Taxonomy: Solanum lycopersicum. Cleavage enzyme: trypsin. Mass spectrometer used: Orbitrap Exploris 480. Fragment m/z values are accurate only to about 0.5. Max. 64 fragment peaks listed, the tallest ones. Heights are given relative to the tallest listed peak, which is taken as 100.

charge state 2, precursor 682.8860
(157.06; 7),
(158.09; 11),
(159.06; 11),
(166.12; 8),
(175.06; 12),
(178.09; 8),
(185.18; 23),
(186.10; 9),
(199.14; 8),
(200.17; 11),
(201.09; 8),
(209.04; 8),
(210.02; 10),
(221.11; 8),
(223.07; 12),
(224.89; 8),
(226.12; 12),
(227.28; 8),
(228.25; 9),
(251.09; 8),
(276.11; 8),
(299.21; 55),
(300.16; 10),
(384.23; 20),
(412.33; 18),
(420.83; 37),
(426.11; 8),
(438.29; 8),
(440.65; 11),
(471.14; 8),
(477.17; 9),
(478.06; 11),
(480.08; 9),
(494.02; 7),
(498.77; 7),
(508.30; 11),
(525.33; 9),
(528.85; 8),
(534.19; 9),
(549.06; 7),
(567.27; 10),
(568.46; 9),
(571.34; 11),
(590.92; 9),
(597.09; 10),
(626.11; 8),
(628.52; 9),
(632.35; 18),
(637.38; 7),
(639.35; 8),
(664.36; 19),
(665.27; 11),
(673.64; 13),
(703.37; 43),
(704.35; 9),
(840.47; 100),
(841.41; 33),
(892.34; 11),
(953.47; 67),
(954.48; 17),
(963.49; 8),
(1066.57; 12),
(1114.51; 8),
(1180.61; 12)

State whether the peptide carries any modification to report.
No reportable modification.

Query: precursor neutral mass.
First m/z − 1.00728, then × 2: 1363.757 Da.

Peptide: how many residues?
12 residues.

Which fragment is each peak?
ion	m/z
y1	175.06
y2	276.11
y5	632.35
y6	703.37
y7	840.47
y7 2+	420.83
y8	953.47
y8 2+	477.17
y9	1066.57
y10	1180.61
y10 2+	590.92
b2	185.18
b3	299.21
b4	412.33
b5	525.33
y1-NH3	158.09
b5-NH3	508.30
a4	384.23
y6 isotope	704.35
y7 isotope	841.41
y8 isotope	954.48

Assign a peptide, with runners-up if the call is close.
LANILHANELTR [almost certain, 99%]

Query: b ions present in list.
b2, b3, b4 and b5.

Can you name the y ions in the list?
y1, y2, y5, y6, y7, y8, y9 and y10.

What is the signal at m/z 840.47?
The peak at m/z 840.47 is assigned to y7, which represents the last 7 residues (HANELTR), charge 1+.